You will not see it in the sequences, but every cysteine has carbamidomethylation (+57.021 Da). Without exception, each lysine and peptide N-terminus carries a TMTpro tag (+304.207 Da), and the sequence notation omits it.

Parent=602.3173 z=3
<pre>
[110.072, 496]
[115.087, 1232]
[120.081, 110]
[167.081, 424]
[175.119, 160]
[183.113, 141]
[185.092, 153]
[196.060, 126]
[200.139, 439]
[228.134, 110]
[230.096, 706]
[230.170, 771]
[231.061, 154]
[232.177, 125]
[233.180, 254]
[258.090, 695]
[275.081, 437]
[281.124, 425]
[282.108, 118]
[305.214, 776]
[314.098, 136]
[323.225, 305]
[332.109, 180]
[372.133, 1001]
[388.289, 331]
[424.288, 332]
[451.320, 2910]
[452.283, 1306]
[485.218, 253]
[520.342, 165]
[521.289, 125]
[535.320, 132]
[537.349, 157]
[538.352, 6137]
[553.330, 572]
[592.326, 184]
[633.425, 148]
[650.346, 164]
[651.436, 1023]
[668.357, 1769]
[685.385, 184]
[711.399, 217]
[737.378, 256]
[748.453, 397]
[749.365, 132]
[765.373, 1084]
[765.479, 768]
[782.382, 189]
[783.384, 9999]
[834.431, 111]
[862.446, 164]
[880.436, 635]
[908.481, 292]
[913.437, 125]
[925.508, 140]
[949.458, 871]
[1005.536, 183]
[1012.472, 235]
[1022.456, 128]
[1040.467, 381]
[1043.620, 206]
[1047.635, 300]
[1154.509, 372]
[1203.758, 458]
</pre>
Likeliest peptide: FTDDPCNLSK [0.99]
Mods: only the fixed ones; Formula: C66[13C]14H127N15[15N]4O25S; Calculated mass: 1803.9322 Da; Share of listed intensity explained: 80%; Bond coverage: 9 of 9; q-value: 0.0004
Peak annotations: 120.081 [F immonium]; 200.139 [int NL-28]; 228.134 [int NL]; 230.096 [int PC-28]; 231.061 [int DD]; 258.090 [int PC]; 275.081 [int CN]; 305.214 [intact tag]; 314.098 [int TDD-18]; 332.109 [int TDD]; 372.133 [int PCN]; 424.288 [a1]; 451.320 [y1]; 452.283 [b1]; 485.218 [int PCNL]; 520.342 [y2-18]; 535.320 [b2-18]; 538.352 [y2]; 553.330 [b2]; 633.425 [y3-18]; 650.346 [b3-18]; 651.436 [y3]; 668.357 [b3]; 748.453 [y4-17]; 765.373 [b4-18]; 765.479 [y4]; 783.384 [b4]; 880.436 [b5]; 908.481 [y5-17]; 925.508 [y5]; 1005.536 [y6-17]; 1012.472 [a6]; 1022.456 [b6-18]; 1040.467 [b6]; 1154.509 [b7]

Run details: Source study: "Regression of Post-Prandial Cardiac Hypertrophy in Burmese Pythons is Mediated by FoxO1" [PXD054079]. The sample derives from Python bivittatus. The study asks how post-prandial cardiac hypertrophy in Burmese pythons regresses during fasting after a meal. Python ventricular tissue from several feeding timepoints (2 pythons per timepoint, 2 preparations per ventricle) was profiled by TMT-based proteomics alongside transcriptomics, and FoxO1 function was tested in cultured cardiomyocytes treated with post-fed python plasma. The sample: material: heart ventricle tissue; mixed: pooled feeding timepoints (TMT multiplex). Enzyme: trypsin. Measured on Q Exactive HF-X. Multiply charged fragments may be listed at their singly charged m/z, since the data were charge-deconvoluted.